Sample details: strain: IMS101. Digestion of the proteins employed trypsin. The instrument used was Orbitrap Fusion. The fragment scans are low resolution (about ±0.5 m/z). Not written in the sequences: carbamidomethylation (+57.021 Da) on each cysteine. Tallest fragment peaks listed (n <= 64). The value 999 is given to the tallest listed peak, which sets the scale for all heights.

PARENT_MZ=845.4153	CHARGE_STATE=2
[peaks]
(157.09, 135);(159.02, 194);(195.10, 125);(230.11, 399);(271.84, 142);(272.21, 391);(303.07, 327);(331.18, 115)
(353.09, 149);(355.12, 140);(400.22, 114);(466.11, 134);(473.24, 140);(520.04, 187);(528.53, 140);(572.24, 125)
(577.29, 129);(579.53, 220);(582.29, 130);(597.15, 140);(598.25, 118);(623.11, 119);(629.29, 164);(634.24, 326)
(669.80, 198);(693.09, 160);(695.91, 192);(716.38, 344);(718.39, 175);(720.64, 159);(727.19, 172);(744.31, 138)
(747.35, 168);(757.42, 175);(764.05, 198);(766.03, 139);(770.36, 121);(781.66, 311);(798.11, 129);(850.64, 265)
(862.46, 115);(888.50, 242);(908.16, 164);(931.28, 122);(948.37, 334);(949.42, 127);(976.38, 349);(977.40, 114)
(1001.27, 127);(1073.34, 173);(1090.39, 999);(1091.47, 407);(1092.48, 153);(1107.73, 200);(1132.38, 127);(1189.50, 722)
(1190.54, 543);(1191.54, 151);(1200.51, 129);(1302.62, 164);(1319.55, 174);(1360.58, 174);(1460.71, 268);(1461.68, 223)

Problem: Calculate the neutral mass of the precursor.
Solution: Result 1688.816 Da; calc: (m/z − 1.00728) × 2.

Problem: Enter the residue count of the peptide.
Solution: Its length is 15 residues.

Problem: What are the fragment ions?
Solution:
1090.39,y9
1189.50,y10
1190.54,y10 13C
1091.47,y9 13C
230.11,b2
272.21,y2
976.38,y8
716.38,y6
303.07,a3
1460.71,y13
1461.68,y13 13C
1302.62,y11
629.29,y5
473.24,a5
157.09,y1-H2O
582.29,b6-H2O
572.24,a6
331.18,b3
977.40,y8 13C
400.22,y3

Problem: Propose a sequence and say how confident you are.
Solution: TQTGLVNEMSQTQPR
Confidence: 99%

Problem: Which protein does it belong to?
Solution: Cell division protein SepF (sepF, Q10V94), residues 176 to 190.